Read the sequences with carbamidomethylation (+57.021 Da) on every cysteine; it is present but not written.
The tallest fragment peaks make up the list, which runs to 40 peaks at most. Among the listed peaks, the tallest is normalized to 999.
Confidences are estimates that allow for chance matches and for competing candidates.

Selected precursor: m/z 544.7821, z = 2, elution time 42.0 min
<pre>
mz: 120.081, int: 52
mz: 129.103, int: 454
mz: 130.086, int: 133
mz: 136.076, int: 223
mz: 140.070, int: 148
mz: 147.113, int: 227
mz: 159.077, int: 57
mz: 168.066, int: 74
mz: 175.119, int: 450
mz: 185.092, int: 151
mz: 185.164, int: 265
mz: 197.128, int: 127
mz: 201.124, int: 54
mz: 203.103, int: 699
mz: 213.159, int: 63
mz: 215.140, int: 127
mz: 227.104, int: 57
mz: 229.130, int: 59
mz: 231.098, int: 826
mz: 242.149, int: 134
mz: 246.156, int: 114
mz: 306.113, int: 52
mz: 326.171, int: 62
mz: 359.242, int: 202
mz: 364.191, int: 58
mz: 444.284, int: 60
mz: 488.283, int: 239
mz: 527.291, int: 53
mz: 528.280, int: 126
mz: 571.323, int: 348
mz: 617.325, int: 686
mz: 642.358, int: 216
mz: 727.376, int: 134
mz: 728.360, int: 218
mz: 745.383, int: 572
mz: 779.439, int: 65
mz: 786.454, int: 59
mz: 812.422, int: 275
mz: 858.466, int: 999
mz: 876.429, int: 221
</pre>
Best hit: TELQEEIAR, probability 99%
Mods: none | Calculated monoisotopic mass: 1087.5510 Da | Matched intensity: 60% | Bonds covered: 7 of 8 | Protein match: alpha-glucan, water dikinase (GWD, A0A3Q7GCY1) | Protein positions: 254-262 | Taxon: Solanum lycopersicum | Measured neutral mass: 1087.550 Da
Assigned peaks: y1 +R = 175.119 | y2 +A = 246.156 | y3 +I = 359.242 | y4 +E = 488.283 | y5 +E = 617.325 | y6 +Q = 745.383 | y7 +L = 858.466 | b2 +TE = 231.098 | y2-NH3 = 229.130 | y6-H2O = 727.376 | y6-NH3 = 728.360 | y6-H2O++ = 364.191 | b3-H2O = 326.171 | a2 = 203.103 | internal-LQ = 242.149

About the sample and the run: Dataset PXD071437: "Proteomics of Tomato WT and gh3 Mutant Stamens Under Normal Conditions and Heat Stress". The sample material stems from Solanum lycopersicum. Proteolytic enzyme: trypsin. Acquisition was done on Q Exactive.